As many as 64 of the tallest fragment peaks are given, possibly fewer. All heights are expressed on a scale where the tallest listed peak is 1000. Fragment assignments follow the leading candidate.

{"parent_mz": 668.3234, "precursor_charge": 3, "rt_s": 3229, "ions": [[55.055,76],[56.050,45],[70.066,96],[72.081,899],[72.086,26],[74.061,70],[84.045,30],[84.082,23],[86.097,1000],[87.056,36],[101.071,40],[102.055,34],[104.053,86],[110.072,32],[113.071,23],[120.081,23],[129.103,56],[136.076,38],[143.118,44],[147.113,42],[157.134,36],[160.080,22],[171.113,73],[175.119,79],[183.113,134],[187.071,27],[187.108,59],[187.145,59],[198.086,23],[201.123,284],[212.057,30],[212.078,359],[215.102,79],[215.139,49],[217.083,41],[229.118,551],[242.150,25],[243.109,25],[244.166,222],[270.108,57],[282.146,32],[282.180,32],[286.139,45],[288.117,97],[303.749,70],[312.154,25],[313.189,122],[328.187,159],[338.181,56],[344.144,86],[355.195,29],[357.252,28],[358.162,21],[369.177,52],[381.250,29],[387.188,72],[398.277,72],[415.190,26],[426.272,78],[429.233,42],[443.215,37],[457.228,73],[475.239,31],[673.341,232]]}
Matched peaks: 175.119 [y1+], 338.181 [y2+], 475.239 [y3+], 673.341 [y5+], 229.118 [b2+], 328.187 [b3+], 457.228 [b4+], 201.123 [a2+], 429.233 [a4+], 143.118 [internal VA-CO], 171.113 [internal VA], 187.071 [internal AD], 187.108 [internal DV-CO], 187.145 [internal TI-CO], 215.102 [internal DV], 215.139 [internal TI], 217.083 [internal DT], 270.108 [internal ADT-H2O], 286.139 [internal VAD], 288.117 [internal ADT], 344.144 [internal DVE], 387.188 [internal VADT], 443.215 [internal DVEV], 70.066 [immonium P], 72.081 [immonium V], 74.061 [immonium T], 84.045 [immonium E-H2O], 86.097 [immonium L/I], 102.055 [immonium E], 104.053 [immonium M], 110.072 [immonium H], 136.076 [immonium Y]
Proposed peptides:
- LDVEVADTIGMADPTHYR, probable, 90%
PTMs: none; Intensity explained: 71%; Protein: tRNA (Uracil-5-)-methyltransferase related enzyme (FTRO_0022220, A0A3F3GY81); Protein's organism: Fructobacillus tropaeoli; Order taken from the database: L1-D2, V5-D13, P14-T15

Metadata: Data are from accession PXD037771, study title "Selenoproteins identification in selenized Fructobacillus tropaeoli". The sample was prepared from Fructobacillus tropaeoli. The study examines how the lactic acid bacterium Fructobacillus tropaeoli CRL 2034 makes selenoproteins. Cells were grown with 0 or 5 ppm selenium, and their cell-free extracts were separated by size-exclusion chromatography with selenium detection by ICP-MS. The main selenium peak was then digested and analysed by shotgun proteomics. Protease: trypsin. Run on Q Exactive HF, fragmented with HCD.